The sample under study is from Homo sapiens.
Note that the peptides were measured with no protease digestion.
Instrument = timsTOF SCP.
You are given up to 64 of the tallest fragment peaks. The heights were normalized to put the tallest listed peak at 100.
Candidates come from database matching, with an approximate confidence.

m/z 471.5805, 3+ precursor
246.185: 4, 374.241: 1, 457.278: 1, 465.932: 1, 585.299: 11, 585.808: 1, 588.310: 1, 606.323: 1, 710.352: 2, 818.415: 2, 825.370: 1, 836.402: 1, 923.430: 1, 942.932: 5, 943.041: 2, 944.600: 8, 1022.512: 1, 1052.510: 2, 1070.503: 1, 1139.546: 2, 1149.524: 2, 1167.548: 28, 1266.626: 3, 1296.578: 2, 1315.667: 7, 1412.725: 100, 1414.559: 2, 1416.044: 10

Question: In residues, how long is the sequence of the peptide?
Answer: It has 11 residues.

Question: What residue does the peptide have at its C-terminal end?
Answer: K, lysine.

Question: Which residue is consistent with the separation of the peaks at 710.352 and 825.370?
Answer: A gap of 115.018 fits aspartate (D), residue mass 115.027.

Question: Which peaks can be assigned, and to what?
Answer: 246.185 -> y2, 710.352 -> y5, 825.370 -> y6, 1315.667 -> y10, 1052.510 -> b8, 1167.548 -> b9, 1266.626 -> b10, 1149.524 -> b9-H2O, 1139.546 -> a9, 1412.725 -> prec

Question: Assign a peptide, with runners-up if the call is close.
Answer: PFSKKDWYDVK - 99%